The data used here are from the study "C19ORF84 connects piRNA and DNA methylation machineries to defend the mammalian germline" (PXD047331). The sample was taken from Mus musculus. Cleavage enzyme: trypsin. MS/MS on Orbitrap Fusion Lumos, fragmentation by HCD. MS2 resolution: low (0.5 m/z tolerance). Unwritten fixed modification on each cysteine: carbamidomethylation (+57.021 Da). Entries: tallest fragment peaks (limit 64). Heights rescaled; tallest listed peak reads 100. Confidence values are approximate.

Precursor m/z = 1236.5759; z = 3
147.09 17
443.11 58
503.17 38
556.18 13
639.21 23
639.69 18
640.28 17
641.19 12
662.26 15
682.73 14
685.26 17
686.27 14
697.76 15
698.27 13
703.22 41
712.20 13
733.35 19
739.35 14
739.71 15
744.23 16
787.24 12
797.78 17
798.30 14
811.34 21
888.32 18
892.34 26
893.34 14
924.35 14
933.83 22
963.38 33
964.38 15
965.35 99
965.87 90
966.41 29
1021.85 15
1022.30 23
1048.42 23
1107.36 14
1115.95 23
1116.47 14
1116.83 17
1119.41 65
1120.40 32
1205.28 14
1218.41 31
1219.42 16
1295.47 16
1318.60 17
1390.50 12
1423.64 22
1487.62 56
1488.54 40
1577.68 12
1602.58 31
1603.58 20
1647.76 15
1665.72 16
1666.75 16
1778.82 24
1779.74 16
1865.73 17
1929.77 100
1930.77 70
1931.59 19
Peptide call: SLPYNQPGTCYTLVALPTEDPTAVACTFSCVM(ox)K, fairly high
Mods: oxidation on M32; Molecular formula: C161H251N39O53S4; Calculated monoisotopic mass: 3706.7027 Da; Precursor error: +0.8 ppm; Bond coverage: 14 of 32; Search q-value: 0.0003; Protein's organism: Mus musculus; Precursor neutral mass: 3706.706 Da; Order taken from the database: S1-Q6, P7-L13, P17-E19, T22-A23, F28-M32
Assignments:
147.09 17 y_1+
443.11 58 b_4-H2O+
503.17 38 n/a
556.18 13 n/a
639.21 23 n/a
639.69 18 n/a
640.28 17 n/a
641.19 12 n/a
662.26 15 n/a
682.73 14 n/a
685.26 17 b_6-H2O+
686.27 14 n/a
697.76 15 n/a
698.27 13 n/a
703.22 41 b_6+
712.20 13 n/a
733.35 19 n/a
739.35 14 n/a
739.71 15 n/a
744.23 16 y_13++
787.24 12 y_6+
797.78 17 b_14++
798.30 14 n/a
811.34 21 n/a
888.32 18 y_7+
892.34 26 n/a
893.34 14 n/a
924.35 14 n/a
933.83 22 n/a
963.38 33 n/a
964.38 15 n/a
965.35 99 y_17++
965.87 90 n/a
966.41 29 n/a
1021.85 15 n/a
1022.30 23 y_18++
1048.42 23 y_8+
1107.36 14 y_20++
1115.95 23 n/a
1116.47 14 n/a
1116.83 17 n/a
1119.41 65 y_9+
1120.40 32 y_9+ iso1
1205.28 14 n/a
1218.41 31 y_10+
1219.42 16 y_10+ iso1
1295.47 16 y_23++ or b_24++
1318.60 17 n/a
1390.50 12 y_12+
1423.64 22 n/a
1487.62 56 y_13+
1488.54 40 y_13+ iso1
1577.68 12 b_14-NH3+
1602.58 31 y_14+
1603.58 20 y_14+ iso1
1647.76 15 b_15-H2O+
1665.72 16 b_15+
1666.75 16 b_15+ iso1
1778.82 24 b_16+
1779.74 16 b_16+ iso1
1865.73 17 n/a
1929.77 100 y_17+
1930.77 70 y_17+ iso1
1931.59 19 n/a